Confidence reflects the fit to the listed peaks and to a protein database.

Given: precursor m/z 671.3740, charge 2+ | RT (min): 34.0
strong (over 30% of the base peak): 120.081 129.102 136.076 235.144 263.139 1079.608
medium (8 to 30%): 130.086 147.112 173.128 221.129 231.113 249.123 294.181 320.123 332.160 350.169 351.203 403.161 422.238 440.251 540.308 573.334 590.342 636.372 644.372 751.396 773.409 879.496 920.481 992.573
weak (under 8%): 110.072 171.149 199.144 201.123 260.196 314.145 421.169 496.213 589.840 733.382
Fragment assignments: 147.11: y1 +K, 294.18: y2 +F, 351.20: y3 +G, 422.24: y4 +A, 636.37: y6 +TI, 751.40: y7 +D, 879.50: y8 +K, 440.25: y8^2+, 992.57: y9 +L, 1079.61: y10 +S, 540.31: y10^2+, 589.84: y11^2+ +V, 263.14: b2 +YV, 350.17: b3 +S, 129.10: y1-H2O, 130.09: y1-NH3, 733.38: y7-H2O, 332.16: b3-H2O, 573.33: b5-H2O, 235.14: a2, 173.13: int. SL-CO, 201.12: int. SL, 120.08: Imm-F, 136.08: Imm-Y, 590.34: y11^2+ isotope
Candidates, best first:
* YVSLKDTIAGFK, probability 99%
Molecular formula: C63H100N14O18; Intensity explained: 84%; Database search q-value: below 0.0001; Precursor neutral mass: 1340.733 Da; Stretches of unproven order: T7-I8

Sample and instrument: Enzymatic digestion was performed using trypsin. For these measurements the instrument was Q Exactive.